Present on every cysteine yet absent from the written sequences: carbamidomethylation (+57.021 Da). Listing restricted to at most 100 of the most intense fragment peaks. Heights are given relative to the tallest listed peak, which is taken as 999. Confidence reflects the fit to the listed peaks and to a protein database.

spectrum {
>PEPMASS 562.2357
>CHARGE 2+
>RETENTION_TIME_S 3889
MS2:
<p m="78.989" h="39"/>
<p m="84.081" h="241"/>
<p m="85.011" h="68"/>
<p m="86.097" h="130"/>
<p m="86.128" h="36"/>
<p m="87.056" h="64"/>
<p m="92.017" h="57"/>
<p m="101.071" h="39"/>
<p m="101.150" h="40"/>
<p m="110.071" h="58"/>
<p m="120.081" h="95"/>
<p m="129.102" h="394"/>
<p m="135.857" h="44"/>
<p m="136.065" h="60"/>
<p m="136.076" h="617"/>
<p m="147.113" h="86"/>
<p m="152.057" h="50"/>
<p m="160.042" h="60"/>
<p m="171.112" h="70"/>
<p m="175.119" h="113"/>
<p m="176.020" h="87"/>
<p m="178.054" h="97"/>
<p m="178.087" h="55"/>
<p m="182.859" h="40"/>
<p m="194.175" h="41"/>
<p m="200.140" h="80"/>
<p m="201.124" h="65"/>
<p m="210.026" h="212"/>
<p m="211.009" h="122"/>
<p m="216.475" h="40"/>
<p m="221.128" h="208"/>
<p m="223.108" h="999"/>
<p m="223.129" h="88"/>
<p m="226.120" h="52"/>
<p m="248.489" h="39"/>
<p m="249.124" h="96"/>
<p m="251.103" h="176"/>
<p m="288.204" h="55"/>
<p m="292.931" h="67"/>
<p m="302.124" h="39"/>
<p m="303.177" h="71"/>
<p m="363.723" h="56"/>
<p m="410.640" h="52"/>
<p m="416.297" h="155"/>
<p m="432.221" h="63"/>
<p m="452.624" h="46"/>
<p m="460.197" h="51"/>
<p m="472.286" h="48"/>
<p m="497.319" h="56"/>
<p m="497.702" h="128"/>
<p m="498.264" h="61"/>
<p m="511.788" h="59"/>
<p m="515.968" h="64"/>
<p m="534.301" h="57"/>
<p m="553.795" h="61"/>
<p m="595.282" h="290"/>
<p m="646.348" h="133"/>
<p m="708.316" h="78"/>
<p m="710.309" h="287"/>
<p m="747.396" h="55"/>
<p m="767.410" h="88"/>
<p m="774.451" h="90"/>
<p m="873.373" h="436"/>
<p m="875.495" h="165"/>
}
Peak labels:
223.108,a(2)
136.076,imm Y
873.373,y(6)
595.282,y(4)
710.309,y(5)
251.103,b(2)
175.119,y(1)
303.177,y(2)
432.221,y(3)
101.071,imm Q
Proposed peptide: SYYDYEQR
Assignment confidence: high, 99%
Modifications: none
Molecular formula: C50H66N12O18
Calculated mass: 1122.4618 Da
Error: -4.4 ppm
Another precursor seems to contribute: TFTKDDIRK [z=2] - y(1) 147.113, b(2) 249.124, y(3) 416.297, y(5) 646.348, b(6) 708.316, y(6) 774.451, y(7) 875.495

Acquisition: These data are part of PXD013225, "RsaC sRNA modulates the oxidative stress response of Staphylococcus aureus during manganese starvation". Sample from Staphylococcus aureus. The sample: material: cytoplasmic proteins; method: label-free nanoLC-MS/MS. Enzyme used for proteolysis: trypsin.